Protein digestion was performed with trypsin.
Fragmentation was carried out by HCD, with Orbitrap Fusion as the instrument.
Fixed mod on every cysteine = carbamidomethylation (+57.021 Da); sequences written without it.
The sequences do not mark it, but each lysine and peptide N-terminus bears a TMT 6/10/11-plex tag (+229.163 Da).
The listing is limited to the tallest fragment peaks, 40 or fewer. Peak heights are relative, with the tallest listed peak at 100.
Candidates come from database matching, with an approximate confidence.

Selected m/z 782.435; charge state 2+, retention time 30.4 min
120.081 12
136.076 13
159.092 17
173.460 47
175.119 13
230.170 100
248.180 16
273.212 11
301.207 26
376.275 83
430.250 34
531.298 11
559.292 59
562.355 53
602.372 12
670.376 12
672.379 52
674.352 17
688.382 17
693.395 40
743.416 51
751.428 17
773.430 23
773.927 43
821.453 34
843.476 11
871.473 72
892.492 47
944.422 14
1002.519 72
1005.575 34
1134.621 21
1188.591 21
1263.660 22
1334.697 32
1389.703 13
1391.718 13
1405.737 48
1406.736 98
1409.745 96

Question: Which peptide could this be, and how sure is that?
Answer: AEELAQMWK [0.99]

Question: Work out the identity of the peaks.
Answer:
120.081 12 unknown
136.076 13 unknown
159.092 17 W immonium
173.460 47 unknown
175.119 13 unknown
230.170 100 cleaved tag
248.180 16 unknown
273.212 11 a1
301.207 26 b1
376.275 83 y1
430.250 34 b2
531.298 11 a3
559.292 59 b3
562.355 53 y2
602.372 12 unknown
670.376 12 unknown
672.379 52 b4
674.352 17 unknown
688.382 17 unknown
693.395 40 y3
743.416 51 b5
751.428 17 unknown
773.430 23 precursor-H2O²⁺
773.927 43 precursor-NH3²⁺
821.453 34 y4
843.476 11 a6
871.473 72 b6
892.492 47 y5
944.422 14 unknown
1002.519 72 b7
1005.575 34 y6
1134.621 21 y7
1188.591 21 b8
1263.660 22 y8
1334.697 32 unknown
1389.703 13 unknown
1391.718 13 unknown
1405.737 48 unknown
1406.736 98 unknown
1409.745 96 unknown

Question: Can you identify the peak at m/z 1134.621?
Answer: At m/z 1134.621 the ion is y7, which denotes the last 7 residues (ELAQMWK), charge 1+.

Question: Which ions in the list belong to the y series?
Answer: y1, y2, y3, y4, y5, y6, y7 and y8.